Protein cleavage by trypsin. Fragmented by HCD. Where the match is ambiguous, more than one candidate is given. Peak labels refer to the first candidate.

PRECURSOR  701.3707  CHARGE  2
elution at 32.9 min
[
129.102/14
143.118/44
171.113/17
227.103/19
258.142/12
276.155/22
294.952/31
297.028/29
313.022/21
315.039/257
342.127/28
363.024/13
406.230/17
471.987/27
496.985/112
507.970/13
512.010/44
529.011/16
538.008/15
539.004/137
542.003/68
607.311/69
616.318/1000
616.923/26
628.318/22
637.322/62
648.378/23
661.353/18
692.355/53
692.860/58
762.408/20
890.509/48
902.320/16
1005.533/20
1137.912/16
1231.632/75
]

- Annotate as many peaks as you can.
  276.155 -> y(2) +EK; 762.408 -> y(6); 890.509 -> y(7) +K; 1005.533 -> y(8) +D; 1231.632 -> y(10) +PE; 616.318 -> y(10)²⁺; 171.113 -> b(2) +GI; 628.318 -> b(11)²⁺; 129.102 -> y(1)-H2O; 258.142 -> y(2)-H2O; 607.311 -> y(10)-H2O²⁺; 143.118 -> a(2); 692.860 -> p-NH3²⁺; 227.103 -> internal PE; 342.127 -> internal PED

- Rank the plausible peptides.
  1. GIPEDKNPFKEK, 99%

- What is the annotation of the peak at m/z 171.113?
  It is b(2) at m/z 171.113: the first 2 residues (GI), charge 1+.

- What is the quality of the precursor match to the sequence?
  By calculation the m/z is 701.3723, which means an error of -2.2 ppm.

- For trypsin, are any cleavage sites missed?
  Yes, 2; the enzyme did not cut after K6 and K10.

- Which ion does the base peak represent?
  That's y(10)²⁺ at m/z 616.318, in other words the last 10 residues (PEDKNPFKEK), charge 2+.